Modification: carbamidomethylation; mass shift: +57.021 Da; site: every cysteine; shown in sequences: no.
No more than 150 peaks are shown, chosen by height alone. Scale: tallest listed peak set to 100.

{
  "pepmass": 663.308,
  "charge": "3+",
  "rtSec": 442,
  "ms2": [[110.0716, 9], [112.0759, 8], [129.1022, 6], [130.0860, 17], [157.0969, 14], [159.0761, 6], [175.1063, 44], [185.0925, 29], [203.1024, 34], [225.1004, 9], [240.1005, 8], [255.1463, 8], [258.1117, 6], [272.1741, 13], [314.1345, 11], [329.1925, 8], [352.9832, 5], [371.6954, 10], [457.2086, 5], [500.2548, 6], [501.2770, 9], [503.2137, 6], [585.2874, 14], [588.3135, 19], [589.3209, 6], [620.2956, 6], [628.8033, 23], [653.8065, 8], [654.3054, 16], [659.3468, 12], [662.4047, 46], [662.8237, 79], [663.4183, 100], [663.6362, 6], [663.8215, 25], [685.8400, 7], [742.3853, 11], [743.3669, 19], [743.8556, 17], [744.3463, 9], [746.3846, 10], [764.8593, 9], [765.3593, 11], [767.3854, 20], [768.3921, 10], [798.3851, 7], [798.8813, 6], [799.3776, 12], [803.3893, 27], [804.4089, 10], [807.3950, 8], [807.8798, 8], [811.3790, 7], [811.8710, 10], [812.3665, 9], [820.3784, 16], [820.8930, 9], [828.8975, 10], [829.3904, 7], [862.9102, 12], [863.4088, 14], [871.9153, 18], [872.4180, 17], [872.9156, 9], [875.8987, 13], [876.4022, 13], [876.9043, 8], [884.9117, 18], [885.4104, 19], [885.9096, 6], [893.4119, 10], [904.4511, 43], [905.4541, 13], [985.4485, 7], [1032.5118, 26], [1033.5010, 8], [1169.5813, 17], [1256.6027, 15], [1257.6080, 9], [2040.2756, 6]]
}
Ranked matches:
#1 TTEQDR(+0.98)SHQTGSASTQPR	0.90
Monoisotopic mass: 1986.8991 Da | Explained intensity: 43% | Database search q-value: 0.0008 | Protein: Cornulin (CRNN, A0A3Q1M0A1) | Protein's organism: Bos taurus | Stretches of unproven order: D5-R6, T15-Q16, P17-R18
Peak identities: 110.07 [H immonium], 159.08 [int TG], 175.11 [a2], 185.09 [b2-H2O], 203.10 [b2], 225.10 [int SH], 240.10 [int EQ-H2O], 255.15 [y2-NH3], 258.11 [int EQ], 272.17 [y2], 314.13 [b3-H2O], 501.28 [y4], 585.29 [y11^2+], 588.31 [y5], 589.32 [y5 isotope], 620.30 [y12-NH3^2+], 628.80 [y12^2+], 659.35 [y6], 746.38 [y7], 764.86 [y14^2+], 765.36 [y14^2+ isotope], 803.39 [y8], 820.38 [y15-NH3^2+], 828.90 [y15^2+], 884.91 [y16-NH3^2+], 885.41 [y16-NH3^2+ isotope], 885.91 [y16-NH3^2+ 2nd isotope], 893.41 [y16^2+], 904.45 [y9], 905.45 [y9 isotope], 1032.51 [y10], 1169.58 [y11], 1256.60 [y12], 1257.61 [y12 isotope]

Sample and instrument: The specimen is from Bos taurus. Sample conditions: strain: Holstein; material: rumen epithelium. Enzyme used for proteolysis: trypsin. Instrument: Q Exactive HF; fragmentation: HCD.